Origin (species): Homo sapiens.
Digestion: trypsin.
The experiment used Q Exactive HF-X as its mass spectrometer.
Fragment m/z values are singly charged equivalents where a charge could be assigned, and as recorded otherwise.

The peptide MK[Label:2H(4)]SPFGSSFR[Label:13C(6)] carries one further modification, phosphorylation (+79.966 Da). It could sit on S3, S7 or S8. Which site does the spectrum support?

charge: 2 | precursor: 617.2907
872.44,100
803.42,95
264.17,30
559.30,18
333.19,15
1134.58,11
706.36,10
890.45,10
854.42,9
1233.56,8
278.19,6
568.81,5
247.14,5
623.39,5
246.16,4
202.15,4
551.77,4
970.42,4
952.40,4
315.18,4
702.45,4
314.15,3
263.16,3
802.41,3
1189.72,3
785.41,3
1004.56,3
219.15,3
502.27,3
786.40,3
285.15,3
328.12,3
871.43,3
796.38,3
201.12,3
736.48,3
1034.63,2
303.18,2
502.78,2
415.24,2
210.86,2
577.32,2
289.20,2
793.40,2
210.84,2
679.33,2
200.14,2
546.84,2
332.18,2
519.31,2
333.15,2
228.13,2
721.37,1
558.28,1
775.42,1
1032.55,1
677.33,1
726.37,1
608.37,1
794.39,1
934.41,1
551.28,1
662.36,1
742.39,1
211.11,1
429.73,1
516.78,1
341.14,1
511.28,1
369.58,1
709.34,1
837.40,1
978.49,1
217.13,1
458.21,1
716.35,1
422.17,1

The signal assigned to y5+ at 559.30, y6+ at 706.36 and y7+ at 803.42 is compatible with S3 and not with S7. Placement on S3 fits y5+ at 559.30, y6+ at 706.36 and y7+ at 803.42; placement on S8 does not. With the modification at S3, the peptide reads MK[Label:2H(4)]S[Phospho]PFGSSFR[Label:13C(6)].

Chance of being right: 99%
Peak annotations:
b2-H2O+: 246.16
b2-NH3+: 247.14
b2+: 264.17
b3-H3PO4+: 333.19
y3+: 415.24
y4+: 502.27
y9-H3PO4++: 502.78
y9++: 551.77
y5+: 559.30
b5-H3PO4+: 577.32
y6+: 706.36
b7-H3PO4+: 721.37
y7-H2O+: 785.41
y7-NH3+: 786.40
y7+: 803.42
y8-H3PO4+: 872.44
y8-H2O+: 952.40
y8+: 970.42
y9-H3PO4+: 1004.56